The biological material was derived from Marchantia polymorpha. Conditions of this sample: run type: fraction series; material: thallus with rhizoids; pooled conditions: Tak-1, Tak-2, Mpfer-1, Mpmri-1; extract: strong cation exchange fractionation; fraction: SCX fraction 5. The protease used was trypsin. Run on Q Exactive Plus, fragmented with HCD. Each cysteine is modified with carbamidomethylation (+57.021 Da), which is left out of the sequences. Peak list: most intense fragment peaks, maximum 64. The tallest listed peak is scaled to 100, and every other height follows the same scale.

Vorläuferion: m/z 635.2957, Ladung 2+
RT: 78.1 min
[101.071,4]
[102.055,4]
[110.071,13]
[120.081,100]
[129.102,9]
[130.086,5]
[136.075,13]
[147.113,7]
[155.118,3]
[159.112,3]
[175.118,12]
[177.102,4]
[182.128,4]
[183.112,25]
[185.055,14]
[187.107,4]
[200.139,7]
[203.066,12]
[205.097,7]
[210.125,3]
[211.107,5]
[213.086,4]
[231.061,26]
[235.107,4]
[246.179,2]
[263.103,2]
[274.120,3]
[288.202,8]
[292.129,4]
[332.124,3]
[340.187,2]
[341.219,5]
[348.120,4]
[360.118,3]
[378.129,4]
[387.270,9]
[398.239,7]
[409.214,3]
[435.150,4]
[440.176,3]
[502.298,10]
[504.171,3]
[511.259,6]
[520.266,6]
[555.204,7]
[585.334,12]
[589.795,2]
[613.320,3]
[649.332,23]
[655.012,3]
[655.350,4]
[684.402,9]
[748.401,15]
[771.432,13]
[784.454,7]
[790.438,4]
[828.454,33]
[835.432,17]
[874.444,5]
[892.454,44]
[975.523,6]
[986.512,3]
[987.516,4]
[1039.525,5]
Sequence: DDFGSVM[Oxidation]DVLR
Posterior probability: 0.99
Close rivals: none in contention
Mods: oxidation on M7; Calculated monoisotopic mass: 1268.5707 Da; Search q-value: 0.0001; Stretches of unproven order: none
Peak labels: Imm-F = 120.081, int(SV-CO) = 159.112, y1+ = 175.118, int(FG-CO) = 177.102, int(SV) = 187.107, a2+ = 203.066, int(FG) = 205.097, b2+ = 231.061, int(DF-CO) = 235.107, int(DF) = 263.103, int(FGS-H2O) = 274.120, y2+ = 288.202, int(FGS) = 292.129, b3-H2O+ = 360.118, b3+ = 378.129, y3+ = 387.270, y7-H2O++ = 409.214, b4+ = 435.150, y4+ = 502.298, b5-H2O+ = 504.171, y9-H2O++ = 511.259, y9++ = 520.266, y5-CH4SO+ = 585.334, y5+ = 649.332, y6-CH4SO+ = 684.402, y6+ = 748.401, y7-CH4SO+ = 771.432, y8-CH4SO+ = 828.454, y7+ = 835.432, y8-H2O+ = 874.444, y8+ = 892.454, y9-CH4SO+ = 975.523, y9+ = 1039.525